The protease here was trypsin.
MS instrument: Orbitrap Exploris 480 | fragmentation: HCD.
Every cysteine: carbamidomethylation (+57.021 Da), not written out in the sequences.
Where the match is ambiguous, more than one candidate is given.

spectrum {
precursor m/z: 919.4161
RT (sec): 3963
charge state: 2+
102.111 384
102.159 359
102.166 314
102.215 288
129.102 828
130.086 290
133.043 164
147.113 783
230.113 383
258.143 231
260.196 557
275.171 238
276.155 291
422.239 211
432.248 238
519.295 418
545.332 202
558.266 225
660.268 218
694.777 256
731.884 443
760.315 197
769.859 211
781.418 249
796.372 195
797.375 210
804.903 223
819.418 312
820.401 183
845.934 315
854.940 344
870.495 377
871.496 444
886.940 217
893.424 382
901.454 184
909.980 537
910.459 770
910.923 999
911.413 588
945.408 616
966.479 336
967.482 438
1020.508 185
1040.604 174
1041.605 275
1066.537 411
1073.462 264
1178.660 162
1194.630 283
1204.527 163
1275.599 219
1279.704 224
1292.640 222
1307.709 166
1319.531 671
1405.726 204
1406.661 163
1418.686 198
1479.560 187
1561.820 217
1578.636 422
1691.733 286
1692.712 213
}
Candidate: NMLRDEADQMDCVLK
ID confidence: very strong
Modifications: only the fixed ones
Elemental formula: C73H124N22O27S3
Calculated monoisotopic mass: 1836.8168 Da
Precursor mass error: +0.4 ppm
Neutral mass: 1836.818 Da
Assignments: 129.102 = y1-H2O | 130.086 = y1-NH3 | 133.043 = imm(C(cam)) | 147.113 = y1 | 260.196 = y2 | 519.295 = y4 | 660.268 = b11++ | 893.424 = y7 | 945.408 = b8 | 1073.462 = b9 | 1319.531 = b11 | 1479.560 = b12 | 1578.636 = b13 | 1691.733 = b14
Another precursor seems to contribute: KAGWDTHGLPVELGVEK/2 at m/z 918.49, with 276.155 = y2 | 545.332 = y5 | 558.266 = b5 | 796.372 = b7 | 870.495 = y8 | 966.479 = b9 | 1040.604 = y10